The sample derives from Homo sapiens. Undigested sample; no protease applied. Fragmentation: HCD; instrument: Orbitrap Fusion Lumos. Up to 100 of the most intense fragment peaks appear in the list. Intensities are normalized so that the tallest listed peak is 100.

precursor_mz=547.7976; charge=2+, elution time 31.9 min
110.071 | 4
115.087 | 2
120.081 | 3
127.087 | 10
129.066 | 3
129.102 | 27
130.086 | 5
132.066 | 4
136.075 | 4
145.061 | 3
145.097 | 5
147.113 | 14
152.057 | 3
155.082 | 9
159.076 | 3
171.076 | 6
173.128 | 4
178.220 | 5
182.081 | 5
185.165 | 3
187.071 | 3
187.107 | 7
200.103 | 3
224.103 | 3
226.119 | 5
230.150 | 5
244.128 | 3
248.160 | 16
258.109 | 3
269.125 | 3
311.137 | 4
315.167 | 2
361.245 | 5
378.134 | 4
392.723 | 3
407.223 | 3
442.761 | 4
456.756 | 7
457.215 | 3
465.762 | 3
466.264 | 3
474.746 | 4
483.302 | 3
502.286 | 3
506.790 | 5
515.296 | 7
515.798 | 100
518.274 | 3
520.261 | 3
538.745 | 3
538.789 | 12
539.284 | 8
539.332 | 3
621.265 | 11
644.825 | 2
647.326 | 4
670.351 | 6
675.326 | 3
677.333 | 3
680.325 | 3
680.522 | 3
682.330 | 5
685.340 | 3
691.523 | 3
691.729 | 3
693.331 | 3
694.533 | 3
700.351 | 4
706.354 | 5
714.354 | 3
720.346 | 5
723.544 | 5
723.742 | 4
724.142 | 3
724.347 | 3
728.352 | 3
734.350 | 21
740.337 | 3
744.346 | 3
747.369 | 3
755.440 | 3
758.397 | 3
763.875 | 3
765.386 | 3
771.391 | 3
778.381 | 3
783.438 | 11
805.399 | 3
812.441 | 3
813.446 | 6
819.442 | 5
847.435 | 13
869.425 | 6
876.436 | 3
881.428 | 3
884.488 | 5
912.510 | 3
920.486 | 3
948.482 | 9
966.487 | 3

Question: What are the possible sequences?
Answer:
- RSTEM[Oxidation]ILTK | almost certain

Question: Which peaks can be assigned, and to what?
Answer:
y1 +K	147.113
y2 +T	248.160
y3 +L	361.245
b5	621.265
b5++	311.137
b6 +I	734.350
b7 +L	847.435
b8 +T	948.482
b8++	474.746
y1-H2O	129.102
y1-NH3	130.086
y2-H2O	230.150
b6-CH4SO	670.351
b7-CH4SO	783.438
b8-CH4SO	884.488
a6	706.354
a7	819.442
a8	920.486
parent-CH4SO++	515.798
parent-H2O++	538.789
parent-NH3++	539.284
TEM[Oxidation] internal	378.134

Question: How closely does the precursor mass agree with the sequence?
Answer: The theoretical value, m/z 547.7973, yields a relative error of +0.5 ppm.

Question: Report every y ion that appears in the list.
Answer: y1, y2 and y3.

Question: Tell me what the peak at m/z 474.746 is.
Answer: m/z 474.746 is due to b8++, that is, the first 8 residues (RSTEMILT), charge 2+.

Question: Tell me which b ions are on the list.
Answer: b5, b6, b7 and b8.